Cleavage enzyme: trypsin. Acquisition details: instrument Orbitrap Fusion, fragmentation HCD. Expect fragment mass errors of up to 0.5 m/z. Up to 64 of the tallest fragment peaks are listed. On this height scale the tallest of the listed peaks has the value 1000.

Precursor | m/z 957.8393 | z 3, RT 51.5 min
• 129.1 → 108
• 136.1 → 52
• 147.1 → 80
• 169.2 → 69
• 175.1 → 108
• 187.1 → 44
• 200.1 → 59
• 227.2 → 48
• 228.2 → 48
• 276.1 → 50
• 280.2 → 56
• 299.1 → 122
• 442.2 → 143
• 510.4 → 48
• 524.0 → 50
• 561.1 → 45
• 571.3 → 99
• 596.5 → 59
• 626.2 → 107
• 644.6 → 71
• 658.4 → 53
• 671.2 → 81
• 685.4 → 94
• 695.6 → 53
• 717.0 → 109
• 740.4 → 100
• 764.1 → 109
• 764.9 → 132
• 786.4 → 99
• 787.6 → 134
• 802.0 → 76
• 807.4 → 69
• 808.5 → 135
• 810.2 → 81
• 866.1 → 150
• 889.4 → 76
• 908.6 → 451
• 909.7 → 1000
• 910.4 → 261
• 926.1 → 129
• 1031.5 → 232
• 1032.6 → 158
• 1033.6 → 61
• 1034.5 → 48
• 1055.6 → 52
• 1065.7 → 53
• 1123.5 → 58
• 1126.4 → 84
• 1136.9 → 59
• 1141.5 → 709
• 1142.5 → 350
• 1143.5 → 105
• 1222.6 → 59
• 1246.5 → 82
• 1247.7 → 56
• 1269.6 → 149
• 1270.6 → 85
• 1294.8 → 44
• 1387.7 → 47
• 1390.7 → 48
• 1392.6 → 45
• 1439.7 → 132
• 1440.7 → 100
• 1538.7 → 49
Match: FM[Oxidation]REQSKPVTIVGLQPEEGSSIPGIR - probable, 90%
Formula: C125H207N35O40S
Precursor error: +0.0 ppm
Matched intensity: 38%
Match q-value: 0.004
Precursor neutral mass: 2870.496 Da
Order not shown by the fragments: M2-E4, Q5-I11, G13-L14, P16-E18, G19-I22, P23-I25
Peak annotations: 175.1 y1; 442.2 y4; 786.4 y8; 1141.5 y11; 571.3 y11²⁺; 1269.6 y12; 1439.7 y14; 1538.7 y15; 764.9 y22³⁺; 908.6 y25³⁺; 717.0 b12²⁺; 866.1 b15²⁺; 1123.5 y11-H2O; 1142.5 y11 M+1; 1270.6 y12 M+1; 1440.7 y14 M+1